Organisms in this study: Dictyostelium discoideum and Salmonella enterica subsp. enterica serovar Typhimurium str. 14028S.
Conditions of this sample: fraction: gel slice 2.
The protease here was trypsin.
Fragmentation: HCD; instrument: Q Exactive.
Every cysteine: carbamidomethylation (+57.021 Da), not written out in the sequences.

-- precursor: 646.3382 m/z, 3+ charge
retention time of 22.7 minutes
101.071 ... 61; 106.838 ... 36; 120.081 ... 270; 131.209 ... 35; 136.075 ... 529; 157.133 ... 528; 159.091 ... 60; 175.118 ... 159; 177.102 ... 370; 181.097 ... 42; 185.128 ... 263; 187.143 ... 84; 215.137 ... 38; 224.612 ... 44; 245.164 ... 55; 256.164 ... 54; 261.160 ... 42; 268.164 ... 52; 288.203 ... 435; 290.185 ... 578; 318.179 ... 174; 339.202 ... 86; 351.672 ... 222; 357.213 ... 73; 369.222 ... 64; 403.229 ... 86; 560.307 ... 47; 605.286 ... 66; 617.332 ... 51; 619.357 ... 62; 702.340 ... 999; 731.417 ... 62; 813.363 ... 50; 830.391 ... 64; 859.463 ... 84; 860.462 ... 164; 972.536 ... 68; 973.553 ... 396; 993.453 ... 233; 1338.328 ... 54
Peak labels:
mz,ion
101.071,Q immonium
120.081,F immonium
136.075,Y immonium
157.133,a(2)
175.118,y(1)
185.128,b(2)
187.143,int TI-CO
215.137,int TI
256.164,b(3)
261.160,int FL
288.203,y(2)
339.202,b(4)-H2O
351.672,y(6)++
357.213,b(4)
403.229,y(3)
605.286,y(5)
702.340,y(6)
813.363,y(7)-NH3
830.391,y(7)
993.453,y(8)
Best hit: AIATIVDFLYQPSDDLR [near certain]
Elemental formula: C88H137N21O28; Calculated monoisotopic mass: 1935.9942 Da; Precursor mass error: -0.7 ppm; Cleavages seen: 10 of 16; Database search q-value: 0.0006; Source protein: eIF-2-alpha kinase activator GCN1 (gcn1, Q54WR2); Observed mass: 1935.993 Da